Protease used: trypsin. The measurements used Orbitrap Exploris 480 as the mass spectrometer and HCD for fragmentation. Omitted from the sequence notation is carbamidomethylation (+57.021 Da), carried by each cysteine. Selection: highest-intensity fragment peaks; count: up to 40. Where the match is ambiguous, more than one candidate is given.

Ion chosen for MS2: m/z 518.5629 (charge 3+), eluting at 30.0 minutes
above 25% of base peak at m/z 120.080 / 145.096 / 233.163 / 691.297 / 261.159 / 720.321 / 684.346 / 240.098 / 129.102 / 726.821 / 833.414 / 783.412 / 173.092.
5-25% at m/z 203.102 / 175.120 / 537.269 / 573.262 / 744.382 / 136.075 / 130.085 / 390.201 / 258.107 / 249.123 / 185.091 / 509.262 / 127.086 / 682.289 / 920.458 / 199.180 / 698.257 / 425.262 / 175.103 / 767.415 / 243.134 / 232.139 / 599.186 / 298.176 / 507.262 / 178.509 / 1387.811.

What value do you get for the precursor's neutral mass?
Multiplying (m/z − 1.00728) by 3 gives a neutral mass of 1552.667 Da.

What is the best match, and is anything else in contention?
  TAGCEDHVFTFNR (99%)

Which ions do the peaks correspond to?
mz,ion
120.08,Imm-F
145.10,a_2
173.09,b_2
175.12,y_1
249.12,int FT
537.27,y_4
682.29,y_11-H2O^2+
684.35,y_5
691.30,y_11^2+
726.82,y_12^2+
783.41,y_6
920.46,y_7

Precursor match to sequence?
Compared with the calculated m/z (518.5649), the error amounts to -3.9 ppm.

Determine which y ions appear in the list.
y1, y4, y5, y6, y7, y11 and y12.